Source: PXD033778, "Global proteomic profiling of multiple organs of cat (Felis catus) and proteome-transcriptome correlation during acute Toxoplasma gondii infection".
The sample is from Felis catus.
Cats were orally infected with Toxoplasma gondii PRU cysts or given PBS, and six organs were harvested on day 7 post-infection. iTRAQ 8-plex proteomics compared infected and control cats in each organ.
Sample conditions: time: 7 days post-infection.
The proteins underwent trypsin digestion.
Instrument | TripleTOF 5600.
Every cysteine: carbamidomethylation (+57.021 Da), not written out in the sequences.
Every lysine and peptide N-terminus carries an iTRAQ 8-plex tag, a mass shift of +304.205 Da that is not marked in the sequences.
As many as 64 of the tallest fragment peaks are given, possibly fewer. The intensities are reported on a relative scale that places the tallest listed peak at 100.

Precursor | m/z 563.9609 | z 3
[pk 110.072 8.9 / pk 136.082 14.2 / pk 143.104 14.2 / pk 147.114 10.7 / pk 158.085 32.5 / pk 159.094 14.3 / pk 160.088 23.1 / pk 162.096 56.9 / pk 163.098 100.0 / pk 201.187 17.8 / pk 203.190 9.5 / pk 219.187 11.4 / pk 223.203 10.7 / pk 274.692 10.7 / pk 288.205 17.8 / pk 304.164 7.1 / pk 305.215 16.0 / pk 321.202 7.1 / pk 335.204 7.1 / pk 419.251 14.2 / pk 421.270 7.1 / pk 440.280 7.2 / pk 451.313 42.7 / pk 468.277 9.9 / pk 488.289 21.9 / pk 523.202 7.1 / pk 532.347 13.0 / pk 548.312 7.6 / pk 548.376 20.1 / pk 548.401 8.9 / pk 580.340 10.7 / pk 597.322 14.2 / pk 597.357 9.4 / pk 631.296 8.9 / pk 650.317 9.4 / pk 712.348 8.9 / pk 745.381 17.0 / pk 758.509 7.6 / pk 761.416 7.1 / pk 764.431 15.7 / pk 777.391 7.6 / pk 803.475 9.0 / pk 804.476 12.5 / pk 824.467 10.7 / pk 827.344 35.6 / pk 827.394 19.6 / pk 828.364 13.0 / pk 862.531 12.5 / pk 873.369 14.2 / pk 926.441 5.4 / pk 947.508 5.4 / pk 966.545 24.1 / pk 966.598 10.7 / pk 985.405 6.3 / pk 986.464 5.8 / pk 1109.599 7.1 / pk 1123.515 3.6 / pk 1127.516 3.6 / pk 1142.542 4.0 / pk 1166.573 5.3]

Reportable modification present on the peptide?
No, none.

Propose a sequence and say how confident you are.
* YEDDVTDPK (0.99)

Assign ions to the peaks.
y2++ 274.692
whole tag 305.215
a1 440.280
y1 451.313
b1 468.277
y2 548.376
b2 597.322
b3 712.348
y4 764.431
b5 926.441

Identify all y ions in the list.
y1, y2 and y4.